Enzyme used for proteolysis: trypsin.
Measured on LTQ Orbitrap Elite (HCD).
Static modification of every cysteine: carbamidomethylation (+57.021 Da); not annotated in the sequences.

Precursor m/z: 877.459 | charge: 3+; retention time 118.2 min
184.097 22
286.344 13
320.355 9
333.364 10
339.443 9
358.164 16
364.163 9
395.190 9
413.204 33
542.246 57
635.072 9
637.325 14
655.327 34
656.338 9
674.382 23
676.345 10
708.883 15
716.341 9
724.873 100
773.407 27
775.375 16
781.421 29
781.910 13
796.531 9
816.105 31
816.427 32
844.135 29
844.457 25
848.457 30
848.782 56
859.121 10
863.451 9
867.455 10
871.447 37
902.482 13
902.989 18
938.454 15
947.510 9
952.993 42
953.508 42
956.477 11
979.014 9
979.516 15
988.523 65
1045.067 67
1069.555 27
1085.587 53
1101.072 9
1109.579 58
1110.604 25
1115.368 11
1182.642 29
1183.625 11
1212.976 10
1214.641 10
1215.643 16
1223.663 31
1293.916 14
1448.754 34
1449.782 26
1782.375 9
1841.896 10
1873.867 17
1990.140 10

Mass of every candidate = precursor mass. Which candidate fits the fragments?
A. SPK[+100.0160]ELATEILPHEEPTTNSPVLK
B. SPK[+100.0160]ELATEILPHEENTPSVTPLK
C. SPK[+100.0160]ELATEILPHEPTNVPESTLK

The answer is C. Matched fragment ions of the b and y series: 19 for A, 19 for B and 21 for C.

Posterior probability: 99%
Annotation: {"724.87": "y13++", "1045.07": "y19++", "988.52": "y9", "1109.58": "y20++", "542.25": "b4", "1085.59": "y10", "952.99": "y17++", "871.45": "parent-H2O+++", "1448.75": "y13", "655.33": "b5", "413.20": "b3", "1223.66": "y21++", "1182.64": "b10", "781.42": "y14++", "773.41": "b13++", "1069.56": "b9", "674.38": "y6", "902.99": "y16++ M+1", "358.16": "internal K[+100.0160]E", "938.45": "b8-H2O", "979.52": "y18-H2O++", "708.88": "b12++", "637.33": "b5-H2O", "902.48": "y16++", "676.35": "y12++", "1214.64": "y11", "1101.07": "y20-NH3++", "863.45": "b15-H2O++", "364.16": "internal PHE", "979.01": "b17++", "395.19": "b3-H2O"}